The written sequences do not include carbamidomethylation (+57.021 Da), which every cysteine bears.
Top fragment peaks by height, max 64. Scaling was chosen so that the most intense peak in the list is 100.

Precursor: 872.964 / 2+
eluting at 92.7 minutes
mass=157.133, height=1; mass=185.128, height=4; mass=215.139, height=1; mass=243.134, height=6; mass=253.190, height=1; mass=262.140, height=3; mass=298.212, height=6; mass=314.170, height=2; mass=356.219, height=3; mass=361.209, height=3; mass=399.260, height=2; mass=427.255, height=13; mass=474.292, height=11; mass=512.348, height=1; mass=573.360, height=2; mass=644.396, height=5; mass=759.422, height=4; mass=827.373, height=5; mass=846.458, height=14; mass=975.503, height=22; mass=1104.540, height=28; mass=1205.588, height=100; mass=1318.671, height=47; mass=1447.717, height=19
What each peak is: a2 157.133, b2 185.128, IT internal 215.139, LE internal 243.134, y2 262.140, b3 298.212, LLE internal 356.219, y3 361.209, a4 399.260, b4 427.255, y4 474.292, y5 573.360, y6 644.396, y7 759.422, y8 846.458, y9 975.503, y10 1104.540, y11 1205.588, y12 1318.671, y13 1447.717
Sequences that fit:
1. ALLEITEESDAVLVDK (prob. 0.99)
PTMs: none
Elemental formula: C76H129N17O29
Calculated mass: 1743.9142 Da
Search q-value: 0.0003
From protein: Caveolae-associated protein 1 (CAVIN1, Q6NZI2)
Position in protein: 371-386
Organism: Homo sapiens
Termini: one end was not made by the enzyme

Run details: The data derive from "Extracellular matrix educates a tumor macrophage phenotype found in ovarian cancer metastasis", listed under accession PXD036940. Sample organism: Homo sapiens. The sample: clinical group: ovarian cancer metastasis; extract: ECM enrichment, urea solubilization, trypsin digest. The proteins underwent trypsin digestion. Spectrometer: Q Exactive.